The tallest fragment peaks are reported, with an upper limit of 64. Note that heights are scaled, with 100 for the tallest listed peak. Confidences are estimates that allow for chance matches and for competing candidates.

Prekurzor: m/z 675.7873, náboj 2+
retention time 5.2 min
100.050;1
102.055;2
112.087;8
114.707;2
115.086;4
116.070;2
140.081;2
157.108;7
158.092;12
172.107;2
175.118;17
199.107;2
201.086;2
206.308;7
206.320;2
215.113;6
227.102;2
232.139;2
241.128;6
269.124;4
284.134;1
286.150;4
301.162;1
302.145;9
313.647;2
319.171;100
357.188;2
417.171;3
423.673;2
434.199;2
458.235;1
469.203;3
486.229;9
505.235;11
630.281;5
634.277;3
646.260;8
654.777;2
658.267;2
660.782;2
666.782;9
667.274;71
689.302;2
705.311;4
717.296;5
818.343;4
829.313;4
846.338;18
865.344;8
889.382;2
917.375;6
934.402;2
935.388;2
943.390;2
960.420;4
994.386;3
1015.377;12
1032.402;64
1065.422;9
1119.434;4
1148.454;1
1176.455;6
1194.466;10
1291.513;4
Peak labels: 175.118 y(1)+ | 232.139 y(2)+ | 319.171 y(3)+ | 434.199 y(4)+ | 505.235 y(5)+ | 634.277 y(6)+ | 705.311 y(7)+ | 865.344 y(8)+ | 994.386 y(9)+ | 1065.422 y(10)+ | 1194.466 y(11)+ | 286.150 b(2)+ | 357.188 b(3)+ | 486.229 b(4)+ | 646.260 b(5)+ | 717.296 b(6)+ | 846.338 b(7)+ | 423.673 b(7)++ | 917.375 b(8)+ | 1032.402 b(9)+ | 1119.434 b(10)+ | 1176.455 b(11)+ | 157.108 y(1)-H2O+ | 158.092 y(1)-NH3+ | 215.113 y(2)-NH3+ | 301.162 y(3)-H2O+ | 302.145 y(3)-NH3+ | 417.171 y(4)-NH3+ | 269.124 b(2)-NH3+ | 469.203 b(4)-NH3+ | 829.313 b(7)-NH3+ | 1015.377 b(9)-NH3+ | 458.235 a(4)+ | 689.302 a(6)+ | 818.343 a(7)+ | 889.382 a(8)+ | 1148.454 a(11)+ | 666.782 precursor-H2O++ | 667.274 precursor-NH3++ | 201.086 int(EA) | 102.055 imm E | 112.087 imm R-NH3
Candidates, best first:
1) REAEC[Carbamidomethyl]AEADSGR - 0.99
Modified residues: carbamidomethylation on C5
Calculated monoisotopic mass: 1349.5630 Da
Intensity explained: 88%
Measured neutral mass: 1349.560 Da
Residues whose order the peaks leave open: none

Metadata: Source organism: Mus musculus. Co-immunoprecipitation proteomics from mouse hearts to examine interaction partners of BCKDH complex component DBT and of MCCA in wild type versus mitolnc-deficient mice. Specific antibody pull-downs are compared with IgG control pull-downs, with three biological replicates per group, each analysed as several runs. For digestion, trypsin was used. Setup: Q Exactive, HCD.